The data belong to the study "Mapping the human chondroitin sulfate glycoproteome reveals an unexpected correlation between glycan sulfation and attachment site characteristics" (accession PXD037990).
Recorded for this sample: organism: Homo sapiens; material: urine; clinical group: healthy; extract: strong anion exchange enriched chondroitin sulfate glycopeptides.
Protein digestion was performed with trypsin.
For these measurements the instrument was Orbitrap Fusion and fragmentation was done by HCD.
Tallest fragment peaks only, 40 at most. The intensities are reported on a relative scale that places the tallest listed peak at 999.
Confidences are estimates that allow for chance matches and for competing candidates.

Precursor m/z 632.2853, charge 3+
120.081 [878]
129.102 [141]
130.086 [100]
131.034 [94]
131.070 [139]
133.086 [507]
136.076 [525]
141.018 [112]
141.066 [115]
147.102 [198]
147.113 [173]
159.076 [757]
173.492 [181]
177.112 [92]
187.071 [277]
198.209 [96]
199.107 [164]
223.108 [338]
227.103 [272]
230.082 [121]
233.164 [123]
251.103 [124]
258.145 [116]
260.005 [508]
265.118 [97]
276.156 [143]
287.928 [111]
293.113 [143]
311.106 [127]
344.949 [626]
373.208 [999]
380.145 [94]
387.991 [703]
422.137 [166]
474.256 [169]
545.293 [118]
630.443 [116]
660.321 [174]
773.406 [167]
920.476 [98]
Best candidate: DASYEYM(+15.99)VFLDATPEK - highly likely, 85%; else DSSYEYMVFLDATPEK - less likely, 15%
Modifications: oxidation on M7; Molecular formula: C85H123N17O30S; Cleavages seen: 9 of 15; Residues the ladder does not order: D1-A2, S3-V8
Fragment matches for the first candidate: 120.081 -> F immonium, 129.102 -> y(1)-H2O, 130.086 -> y(1)-NH3, 136.076 -> Y immonium, 147.113 -> y(1), 159.076 -> a(2), 187.071 -> b(2), 199.107 -> int TP, 223.108 -> int SY-CO, 227.103 -> int PE, 251.103 -> int SY, 258.145 -> y(2)-H2O, 265.118 -> int YE-CO, 276.156 -> y(2), 293.113 -> int YE, 311.106 -> int YM(+15.99), 373.208 -> y(3), 380.145 -> int SYE, 474.256 -> y(4), 545.293 -> y(5), 660.321 -> y(6), 773.406 -> y(7), 920.476 -> y(8)